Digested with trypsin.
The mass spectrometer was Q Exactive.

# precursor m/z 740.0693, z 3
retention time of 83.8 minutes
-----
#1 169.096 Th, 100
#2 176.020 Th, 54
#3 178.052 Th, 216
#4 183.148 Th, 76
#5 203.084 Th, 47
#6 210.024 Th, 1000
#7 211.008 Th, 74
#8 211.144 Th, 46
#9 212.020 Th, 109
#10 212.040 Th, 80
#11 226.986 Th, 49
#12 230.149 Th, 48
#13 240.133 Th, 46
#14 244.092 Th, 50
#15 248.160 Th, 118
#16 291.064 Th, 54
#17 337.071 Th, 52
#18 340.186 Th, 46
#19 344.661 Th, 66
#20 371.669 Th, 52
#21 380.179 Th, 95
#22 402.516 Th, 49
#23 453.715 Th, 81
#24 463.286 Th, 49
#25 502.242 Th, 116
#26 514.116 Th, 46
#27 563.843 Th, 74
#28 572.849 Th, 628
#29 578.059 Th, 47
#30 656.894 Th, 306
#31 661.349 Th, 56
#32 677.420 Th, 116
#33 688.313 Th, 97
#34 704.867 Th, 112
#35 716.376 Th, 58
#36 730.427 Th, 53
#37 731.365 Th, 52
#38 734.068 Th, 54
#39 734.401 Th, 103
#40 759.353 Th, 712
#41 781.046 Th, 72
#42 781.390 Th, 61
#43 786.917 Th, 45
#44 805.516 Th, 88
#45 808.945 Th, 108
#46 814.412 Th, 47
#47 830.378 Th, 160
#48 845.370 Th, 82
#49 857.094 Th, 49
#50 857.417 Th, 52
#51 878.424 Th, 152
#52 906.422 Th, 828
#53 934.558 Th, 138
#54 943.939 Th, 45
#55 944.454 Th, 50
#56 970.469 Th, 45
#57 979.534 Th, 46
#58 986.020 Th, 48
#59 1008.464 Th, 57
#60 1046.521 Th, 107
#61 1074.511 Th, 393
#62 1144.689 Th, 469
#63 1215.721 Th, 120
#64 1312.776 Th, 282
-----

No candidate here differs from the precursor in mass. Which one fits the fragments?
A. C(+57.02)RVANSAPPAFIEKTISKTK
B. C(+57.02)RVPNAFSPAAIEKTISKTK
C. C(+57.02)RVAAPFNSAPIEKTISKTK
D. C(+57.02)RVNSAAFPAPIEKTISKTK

D = C(+57.02)RVNSAAFPAPIEKTISKTK. Compare the matched b and y ions: 11 for A, 6 for B, 11 for C and 20 for D.

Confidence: confident
Peak assignments: 169.096 internal PA, 183.148 internal PI-CO, 211.144 internal PI, 230.149 y2-H2O, 248.160 y2, 340.186 internal PIE, 344.661 b6++, 371.669 b7-NH3++, 380.179 b7++, 453.715 b8++, 463.286 y4, 502.242 b9++, 563.843 y10-H2O++, 572.849 y10++, 656.894 y12++, 677.420 y6, 688.313 b6, 730.427 y13++, 734.068 parent-H2O+++, 734.401 parent-NH3+++, 759.353 b7, 805.516 y7, 878.424 a8, 906.422 b8, 934.558 y8, 986.020 b18++, 1046.521 a10, 1074.511 b10, 1144.689 y10, 1215.721 y11, 1312.776 y12